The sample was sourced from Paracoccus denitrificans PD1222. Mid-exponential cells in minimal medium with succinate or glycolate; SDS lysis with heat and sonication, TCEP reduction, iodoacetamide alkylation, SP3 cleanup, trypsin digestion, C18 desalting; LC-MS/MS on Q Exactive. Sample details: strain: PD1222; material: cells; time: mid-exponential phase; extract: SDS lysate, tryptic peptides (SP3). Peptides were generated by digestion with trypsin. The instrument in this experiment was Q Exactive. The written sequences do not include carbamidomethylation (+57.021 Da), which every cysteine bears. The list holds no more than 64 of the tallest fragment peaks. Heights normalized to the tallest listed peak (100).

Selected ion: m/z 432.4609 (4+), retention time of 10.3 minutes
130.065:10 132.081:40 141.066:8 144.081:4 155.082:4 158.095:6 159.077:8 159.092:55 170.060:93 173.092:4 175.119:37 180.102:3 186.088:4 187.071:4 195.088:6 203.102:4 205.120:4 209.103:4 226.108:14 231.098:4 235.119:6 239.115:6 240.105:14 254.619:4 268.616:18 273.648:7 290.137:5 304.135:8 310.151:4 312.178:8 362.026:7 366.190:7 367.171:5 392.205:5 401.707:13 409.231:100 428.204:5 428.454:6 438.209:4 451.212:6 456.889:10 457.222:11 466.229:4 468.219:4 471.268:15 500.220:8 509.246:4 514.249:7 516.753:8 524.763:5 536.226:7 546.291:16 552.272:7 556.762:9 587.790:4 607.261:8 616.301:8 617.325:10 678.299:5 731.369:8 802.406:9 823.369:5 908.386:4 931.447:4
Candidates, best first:
1. WATHGAATEANAHPHR, confident
Formula: C74H107N27O22
Calculated mass: 1725.8084 Da
Intensity explained: 56%
Bond coverage: 14 of 15
Residues whose order the peaks leave open: A2-T3
Matched peaks:
155.082  AT-H2O internal
158.095  y_1-NH3
159.092  immonium W
173.092  AT internal
175.119  y_1
186.088  AN internal
195.088  HG internal
203.102  TE-CO internal
205.120  y_3++
209.103  AH internal
231.098  TE internal
235.119  HP internal
239.115  TH internal
273.648  y_4++
310.151  ATH internal
312.178  y_2
366.190  y_6++
367.171  ATHG internal
392.205  y_3-NH3
401.707  y_7++
409.231  y_3
428.204  parent-NH3++++
428.454  parent-NH3++++ M+1
456.889  y_13+++
457.222  y_8-H2O++
466.229  y_8++
514.249  y_15+++
516.753  y_9++
546.291  y_4
552.272  y_10++
587.790  y_11++
616.301  y_12++
617.325  y_5
731.369  y_6
802.406  y_7
931.447  y_8